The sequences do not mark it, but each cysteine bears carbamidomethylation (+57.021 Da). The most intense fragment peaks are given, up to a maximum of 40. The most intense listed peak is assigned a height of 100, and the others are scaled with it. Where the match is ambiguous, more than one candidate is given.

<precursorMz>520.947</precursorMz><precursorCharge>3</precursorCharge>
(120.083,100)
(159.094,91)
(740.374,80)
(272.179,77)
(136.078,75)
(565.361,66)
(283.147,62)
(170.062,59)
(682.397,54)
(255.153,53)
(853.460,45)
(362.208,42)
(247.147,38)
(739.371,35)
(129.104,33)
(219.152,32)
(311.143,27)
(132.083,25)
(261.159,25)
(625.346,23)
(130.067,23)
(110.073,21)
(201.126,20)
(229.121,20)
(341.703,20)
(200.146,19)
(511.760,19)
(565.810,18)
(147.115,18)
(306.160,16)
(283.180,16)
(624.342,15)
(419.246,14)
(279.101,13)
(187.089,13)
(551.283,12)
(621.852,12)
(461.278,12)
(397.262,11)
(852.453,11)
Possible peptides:
#1 YFVEAGTDIPAHIK (90%)
Elemental formula: C73H109N17O21; Monoisotopic mass: 1559.7984 Da; Share of listed intensity explained: 24%; Backbone bonds with an ion: 4 of 13; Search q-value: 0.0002; Protein: DNA-directed RNA polymerase subunit beta' (rpoC, A0AAW9JXY1); Position in protein: 601-614; Taxon: Carnobacterium maltaromaticum; Observed mass: 1559.819 Da; Order taken from the database: Y1-F2, V3-I9, P10-A11, H12-I13
Fragment matches: 147.115: y1; 397.262: y3; 283.180: y5++; 311.143: b2; 283.147: a2; 110.073: immonium H; 120.083: immonium F; 136.078: immonium Y

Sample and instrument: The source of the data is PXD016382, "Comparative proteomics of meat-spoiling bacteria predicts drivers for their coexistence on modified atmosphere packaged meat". Recorded for this sample: material: bacterial cells; medium: meat simulation medium; time: exponential growth phase. Proteins were digested with trypsin. The spectra come from Q Exactive HF-X, and fragmentation was by HCD.